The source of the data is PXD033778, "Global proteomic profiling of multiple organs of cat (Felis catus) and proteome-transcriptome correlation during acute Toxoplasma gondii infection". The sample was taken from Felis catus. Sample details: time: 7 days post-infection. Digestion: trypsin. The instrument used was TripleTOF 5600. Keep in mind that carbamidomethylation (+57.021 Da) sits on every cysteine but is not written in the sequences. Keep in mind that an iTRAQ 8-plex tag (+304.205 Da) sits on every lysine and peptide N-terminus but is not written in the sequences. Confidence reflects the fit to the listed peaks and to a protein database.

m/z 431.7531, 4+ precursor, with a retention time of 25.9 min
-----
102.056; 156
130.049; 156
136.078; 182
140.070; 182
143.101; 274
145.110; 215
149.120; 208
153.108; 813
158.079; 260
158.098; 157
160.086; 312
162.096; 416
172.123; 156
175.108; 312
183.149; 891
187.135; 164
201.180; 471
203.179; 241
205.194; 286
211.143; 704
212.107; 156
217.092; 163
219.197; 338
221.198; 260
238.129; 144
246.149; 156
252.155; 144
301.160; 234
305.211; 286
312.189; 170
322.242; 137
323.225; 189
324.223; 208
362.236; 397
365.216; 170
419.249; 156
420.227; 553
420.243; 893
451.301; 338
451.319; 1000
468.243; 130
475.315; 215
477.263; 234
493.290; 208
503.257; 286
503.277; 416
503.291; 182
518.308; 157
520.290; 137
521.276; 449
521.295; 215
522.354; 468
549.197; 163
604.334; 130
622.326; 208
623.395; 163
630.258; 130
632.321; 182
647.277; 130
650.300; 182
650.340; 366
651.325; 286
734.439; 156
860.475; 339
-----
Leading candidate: DTEPLIQTAK (confidence 0.99)
Chemical formula: C62[13C]14H130N18[15N]2O24
Precursor error: -8.4 ppm
Intensity explained: 26%
Backbone bonds with an ion: 7 of 9
Peak labels:
-----
102.056; 156 "Imm-E"
130.049; 156 "unknown"
136.078; 182 "unknown"
140.070; 182 "unknown"
143.101; 274 "unknown"
145.110; 215 "unknown"
149.120; 208 "unknown"
153.108; 813 "unknown"
158.079; 260 "unknown"
158.098; 157 "unknown"
160.086; 312 "unknown"
162.096; 416 "unknown"
172.123; 156 "unknown"
175.108; 312 "unknown"
183.149; 891 "unknown"
187.135; 164 "unknown"
201.180; 471 "unknown"
203.179; 241 "unknown"
205.194; 286 "unknown"
211.143; 704 "unknown"
212.107; 156 "unknown"
217.092; 163 "unknown"
219.197; 338 "unknown"
221.198; 260 "unknown"
238.129; 144 "unknown"
246.149; 156 "unknown"
252.155; 144 "unknown"
301.160; 234 "unknown"
305.211; 286 "unknown"
312.189; 170 "unknown"
322.242; 137 "unknown"
323.225; 189 "unknown"
324.223; 208 "unknown"
362.236; 397 "unknown"
365.216; 170 "unknown"
419.249; 156 "unknown"
420.227; 553 "unknown"
420.243; 893 "b1"
451.301; 338 "unknown"
451.319; 1000 "y1"
468.243; 130 "unknown"
475.315; 215 "unknown"
477.263; 234 "unknown"
493.290; 208 "a2"
503.257; 286 "unknown"
503.277; 416 "b2-H2O"
503.291; 182 "unknown"
518.308; 157 "unknown"
520.290; 137 "unknown"
521.276; 449 "unknown"
521.295; 215 "b2"
522.354; 468 "y2"
549.197; 163 "unknown"
604.334; 130 "unknown"
622.326; 208 "a3"
623.395; 163 "y3"
630.258; 130 "unknown"
632.321; 182 "b3-H2O"
647.277; 130 "unknown"
650.300; 182 "unknown"
650.340; 366 "b3"
651.325; 286 "unknown"
734.439; 156 "y4-NH3"
860.475; 339 "b5"
-----